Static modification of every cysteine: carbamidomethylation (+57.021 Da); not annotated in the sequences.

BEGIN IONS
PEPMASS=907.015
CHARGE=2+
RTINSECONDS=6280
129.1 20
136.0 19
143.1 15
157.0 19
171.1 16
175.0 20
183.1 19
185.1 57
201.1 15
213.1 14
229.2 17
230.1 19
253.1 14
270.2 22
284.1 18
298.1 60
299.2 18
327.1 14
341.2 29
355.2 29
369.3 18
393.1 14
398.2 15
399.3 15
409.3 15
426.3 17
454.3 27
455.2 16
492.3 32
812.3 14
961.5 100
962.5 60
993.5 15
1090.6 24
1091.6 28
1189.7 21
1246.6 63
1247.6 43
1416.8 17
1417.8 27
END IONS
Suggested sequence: LALVGIGVEPGLSDVFAR, secure
Molecular formula: C83H137N21O24; Explained intensity: 64%; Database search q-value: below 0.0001; Organism: Mycolicibacterium smegmatis; Order not fixed by the main ion series: L1-A2, P10-D14, F16-A17
Labelled peaks:
175.0  y1
393.1  y3
492.3  y4
961.5  y9
1090.6  y10
1189.7  y11
1246.6  y12
1416.8  y14
185.1  b2
298.1  b3
454.3  b5
229.2  y2-17
270.2  a3
369.3  a4
426.3  a5
1091.6  a12
157.0  a2 or y1-18
962.5  y9 13C
1247.6  y12 13C

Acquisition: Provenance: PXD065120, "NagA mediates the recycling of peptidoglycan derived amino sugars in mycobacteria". The sample analysed here came from Mycolicibacterium smegmatis. The protease used was trypsin. The mass spectrometer used for acquisition was Orbitrap Fusion. Fragment m/z values are accurate only to about 0.5.